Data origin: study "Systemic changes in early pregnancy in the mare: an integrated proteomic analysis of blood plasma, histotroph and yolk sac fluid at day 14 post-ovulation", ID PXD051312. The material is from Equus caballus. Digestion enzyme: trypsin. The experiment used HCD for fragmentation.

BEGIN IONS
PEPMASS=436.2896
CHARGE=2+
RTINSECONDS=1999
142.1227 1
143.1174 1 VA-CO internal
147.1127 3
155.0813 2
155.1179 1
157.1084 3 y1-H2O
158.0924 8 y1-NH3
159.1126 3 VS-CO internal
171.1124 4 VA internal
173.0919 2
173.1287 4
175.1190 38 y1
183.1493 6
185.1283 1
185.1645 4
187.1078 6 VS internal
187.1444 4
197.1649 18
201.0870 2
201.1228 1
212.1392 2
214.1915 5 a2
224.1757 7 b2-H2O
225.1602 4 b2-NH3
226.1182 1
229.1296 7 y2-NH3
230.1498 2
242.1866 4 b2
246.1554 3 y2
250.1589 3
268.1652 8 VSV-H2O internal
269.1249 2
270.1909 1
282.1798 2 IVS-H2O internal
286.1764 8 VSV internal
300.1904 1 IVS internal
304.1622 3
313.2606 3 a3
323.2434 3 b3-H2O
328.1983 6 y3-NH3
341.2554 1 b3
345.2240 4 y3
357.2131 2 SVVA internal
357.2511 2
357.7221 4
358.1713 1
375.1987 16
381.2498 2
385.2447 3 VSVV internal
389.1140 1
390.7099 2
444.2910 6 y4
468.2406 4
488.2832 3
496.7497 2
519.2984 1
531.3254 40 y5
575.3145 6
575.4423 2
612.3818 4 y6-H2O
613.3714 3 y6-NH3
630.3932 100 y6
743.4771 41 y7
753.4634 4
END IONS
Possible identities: {"KIVSVVAR": 0.99}
PTMs: none
Calculated monoisotopic mass: 870.5651 Da
Precursor error: -0.5 ppm
Backbone bonds with an ion: 7 of 7
Protein match: Legumain (LGMN, F6QSX9)
Protein positions: 362-369
Species: Equus caballus
Precursor neutral mass: 870.565 Da
Stretches of unproven order: none